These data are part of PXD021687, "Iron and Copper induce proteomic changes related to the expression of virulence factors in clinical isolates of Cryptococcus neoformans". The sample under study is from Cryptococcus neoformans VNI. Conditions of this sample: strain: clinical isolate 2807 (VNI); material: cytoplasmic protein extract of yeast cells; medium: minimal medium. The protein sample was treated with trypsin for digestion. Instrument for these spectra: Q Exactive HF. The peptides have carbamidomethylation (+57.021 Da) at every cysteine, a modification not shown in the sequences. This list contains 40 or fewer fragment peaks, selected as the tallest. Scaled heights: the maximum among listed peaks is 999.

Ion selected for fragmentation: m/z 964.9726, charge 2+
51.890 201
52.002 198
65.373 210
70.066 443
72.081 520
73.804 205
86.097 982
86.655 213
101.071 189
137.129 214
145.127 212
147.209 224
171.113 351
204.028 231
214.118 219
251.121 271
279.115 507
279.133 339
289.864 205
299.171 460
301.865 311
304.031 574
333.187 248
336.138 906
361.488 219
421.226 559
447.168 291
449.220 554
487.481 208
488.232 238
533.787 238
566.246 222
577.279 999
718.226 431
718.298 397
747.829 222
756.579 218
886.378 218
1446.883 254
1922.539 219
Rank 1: MFGLQPMPFDGVLYASR 90%
Modifications: none
Chemical formula: C89H133N21O23S2
Error: -0.9 ppm
From protein: Fatty acid synthase subunit beta, fungi type (CNAG_02099, J9VVH4)
Precursor neutral mass: 1927.931 Da
Residues the ladder does not order: M1-F2, P6-Y14, A15-R17
Fragment assignments:
- b5, 577.28
- imm(L/I), 86.10
- b3, 336.14
- a4, 421.23
- b4, 449.22
- imm(V), 72.08
- b2, 279.12
- int. GLQ, 299.17
- imm(P), 70.07
- a2, 251.12
- y3, 333.19
- imm(Q), 101.07